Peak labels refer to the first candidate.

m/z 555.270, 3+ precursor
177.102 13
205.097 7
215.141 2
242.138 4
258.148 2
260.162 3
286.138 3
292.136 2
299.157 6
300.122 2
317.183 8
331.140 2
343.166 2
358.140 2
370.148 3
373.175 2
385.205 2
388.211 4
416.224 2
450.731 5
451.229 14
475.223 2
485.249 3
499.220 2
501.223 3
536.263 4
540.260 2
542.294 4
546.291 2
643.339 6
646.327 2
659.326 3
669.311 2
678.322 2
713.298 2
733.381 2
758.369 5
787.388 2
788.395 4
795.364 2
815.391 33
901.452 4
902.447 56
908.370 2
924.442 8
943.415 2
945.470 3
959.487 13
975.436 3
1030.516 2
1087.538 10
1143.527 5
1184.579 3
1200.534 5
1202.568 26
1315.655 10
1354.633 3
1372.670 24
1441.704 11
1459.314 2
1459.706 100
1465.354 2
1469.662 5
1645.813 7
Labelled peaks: -
First choice: unidentified
Neutral mass: 1662.788 Da

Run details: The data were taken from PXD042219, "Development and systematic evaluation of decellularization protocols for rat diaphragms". Source species: Rattus norvegicus. Digestion enzyme: trypsin. Analysis was carried out on impact II.